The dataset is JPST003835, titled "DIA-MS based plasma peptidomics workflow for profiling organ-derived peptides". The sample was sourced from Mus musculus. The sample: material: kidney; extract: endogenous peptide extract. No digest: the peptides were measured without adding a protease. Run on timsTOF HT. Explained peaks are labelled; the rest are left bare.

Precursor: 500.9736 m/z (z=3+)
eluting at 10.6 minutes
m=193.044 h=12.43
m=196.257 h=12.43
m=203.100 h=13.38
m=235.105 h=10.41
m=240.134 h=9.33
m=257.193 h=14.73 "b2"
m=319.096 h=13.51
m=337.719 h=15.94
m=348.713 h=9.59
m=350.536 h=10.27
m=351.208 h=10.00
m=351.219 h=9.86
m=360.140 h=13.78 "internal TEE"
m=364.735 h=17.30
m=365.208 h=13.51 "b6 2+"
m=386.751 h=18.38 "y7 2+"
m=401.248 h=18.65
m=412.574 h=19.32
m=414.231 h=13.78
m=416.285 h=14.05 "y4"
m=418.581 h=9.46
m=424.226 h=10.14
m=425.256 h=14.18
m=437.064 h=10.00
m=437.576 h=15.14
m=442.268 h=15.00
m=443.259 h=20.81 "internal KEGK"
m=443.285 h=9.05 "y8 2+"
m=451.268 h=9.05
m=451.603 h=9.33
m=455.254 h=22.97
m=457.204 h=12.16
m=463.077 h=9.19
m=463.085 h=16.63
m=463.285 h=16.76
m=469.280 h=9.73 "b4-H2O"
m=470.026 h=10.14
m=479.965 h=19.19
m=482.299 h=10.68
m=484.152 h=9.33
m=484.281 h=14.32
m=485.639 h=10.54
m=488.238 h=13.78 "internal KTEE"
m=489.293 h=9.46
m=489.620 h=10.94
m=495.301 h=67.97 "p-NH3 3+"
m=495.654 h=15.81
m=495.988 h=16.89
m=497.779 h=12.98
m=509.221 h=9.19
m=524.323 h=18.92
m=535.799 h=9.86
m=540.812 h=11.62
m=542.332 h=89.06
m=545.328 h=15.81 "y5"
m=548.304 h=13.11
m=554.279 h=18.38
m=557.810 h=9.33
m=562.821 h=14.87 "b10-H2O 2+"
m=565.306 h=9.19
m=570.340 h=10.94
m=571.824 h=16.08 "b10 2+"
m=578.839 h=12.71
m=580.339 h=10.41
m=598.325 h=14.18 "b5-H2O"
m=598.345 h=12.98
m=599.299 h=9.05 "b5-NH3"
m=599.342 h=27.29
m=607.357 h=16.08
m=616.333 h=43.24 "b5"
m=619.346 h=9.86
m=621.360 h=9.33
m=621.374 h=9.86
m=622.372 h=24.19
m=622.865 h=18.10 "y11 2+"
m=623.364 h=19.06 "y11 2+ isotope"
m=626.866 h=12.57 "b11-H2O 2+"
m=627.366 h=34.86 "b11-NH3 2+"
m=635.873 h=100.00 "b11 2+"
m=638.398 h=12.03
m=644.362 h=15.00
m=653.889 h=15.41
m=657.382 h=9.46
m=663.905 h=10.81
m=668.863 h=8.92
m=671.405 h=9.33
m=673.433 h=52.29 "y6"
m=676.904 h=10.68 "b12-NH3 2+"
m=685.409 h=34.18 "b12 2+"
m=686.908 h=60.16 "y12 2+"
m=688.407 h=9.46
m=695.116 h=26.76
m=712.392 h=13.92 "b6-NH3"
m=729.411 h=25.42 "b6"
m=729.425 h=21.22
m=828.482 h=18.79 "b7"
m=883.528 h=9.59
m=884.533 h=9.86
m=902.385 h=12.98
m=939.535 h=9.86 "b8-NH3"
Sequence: KKTEEIVKEGKVL, probability 99%
PTMs: none; Theoretical neutral mass: 1499.8923 Da; Intensity explained: 42%; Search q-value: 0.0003; Protein's organism: Mus musculus; Order not fixed by the main ion series: T3-E5